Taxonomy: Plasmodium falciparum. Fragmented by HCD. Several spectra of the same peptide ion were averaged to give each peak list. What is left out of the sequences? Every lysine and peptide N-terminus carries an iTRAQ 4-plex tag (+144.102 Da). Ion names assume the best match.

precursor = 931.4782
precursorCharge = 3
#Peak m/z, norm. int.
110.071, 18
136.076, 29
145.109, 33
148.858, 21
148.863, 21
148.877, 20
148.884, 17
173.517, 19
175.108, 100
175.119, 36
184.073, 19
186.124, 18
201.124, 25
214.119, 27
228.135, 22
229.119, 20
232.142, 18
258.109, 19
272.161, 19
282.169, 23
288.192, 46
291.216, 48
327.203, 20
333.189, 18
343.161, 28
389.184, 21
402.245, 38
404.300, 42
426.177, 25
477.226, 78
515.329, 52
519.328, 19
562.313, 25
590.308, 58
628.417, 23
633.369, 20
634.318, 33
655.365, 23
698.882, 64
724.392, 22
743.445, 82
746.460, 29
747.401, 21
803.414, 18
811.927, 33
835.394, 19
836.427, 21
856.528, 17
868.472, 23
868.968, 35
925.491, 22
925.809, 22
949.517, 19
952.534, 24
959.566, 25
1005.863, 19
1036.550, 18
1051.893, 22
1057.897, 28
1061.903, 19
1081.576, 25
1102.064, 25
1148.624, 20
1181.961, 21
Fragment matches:
145.109 tag ion
175.119 y1
232.142 b1
333.189 y3
477.226 b3
515.329 internal EKI
562.313 a4
590.308 b4
634.318 y6
698.882 y11++
747.401 y7
835.394 b6
925.809 precursor-NH3+++
1036.550 y17++
1102.064 y18++
Best hit: SMNIMNSFLVDTFEKIATEASR [99%]
Chemical formula: C116[13C]6H198N30[15N]2O38S2
Monoisotopic mass: 2791.4128 Da
Backbone bonds with an ion: 10 of 21
Order not shown by the fragments: M2-N3, S7-D11, T12-K15, A17-E19, A20-S21